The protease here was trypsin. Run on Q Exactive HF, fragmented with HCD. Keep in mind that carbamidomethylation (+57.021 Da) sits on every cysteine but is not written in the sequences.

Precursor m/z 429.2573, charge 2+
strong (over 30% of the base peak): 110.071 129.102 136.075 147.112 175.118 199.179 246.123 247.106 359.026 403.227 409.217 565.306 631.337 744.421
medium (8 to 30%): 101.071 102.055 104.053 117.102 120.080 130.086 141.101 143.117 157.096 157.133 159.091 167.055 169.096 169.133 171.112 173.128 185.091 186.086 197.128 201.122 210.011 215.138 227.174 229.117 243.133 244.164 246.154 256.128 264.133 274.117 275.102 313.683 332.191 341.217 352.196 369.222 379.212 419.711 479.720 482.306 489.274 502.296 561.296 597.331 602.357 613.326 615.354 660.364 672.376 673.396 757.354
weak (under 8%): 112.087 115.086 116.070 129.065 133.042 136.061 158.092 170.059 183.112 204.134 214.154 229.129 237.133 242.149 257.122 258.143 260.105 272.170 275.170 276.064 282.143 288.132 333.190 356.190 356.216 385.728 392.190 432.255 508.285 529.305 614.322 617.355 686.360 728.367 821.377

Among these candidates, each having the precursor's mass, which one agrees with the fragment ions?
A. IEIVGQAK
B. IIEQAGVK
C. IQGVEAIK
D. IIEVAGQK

Result: D, IIEVAGQK.

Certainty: almost certain, 99%
Interpreted peaks:
101.071 imm. Q
102.055 imm. E
129.102 y1-H2O
130.086 y1-NH3
147.112 y1
199.179 a2
227.174 b2
257.122 AGQ internal
258.143 y2-NH3
275.170 y2
332.191 y3
356.190 VAGQ internal
356.216 b3
403.227 y4
502.296 y5
613.326 y6-H2O
631.337 y6
744.421 y7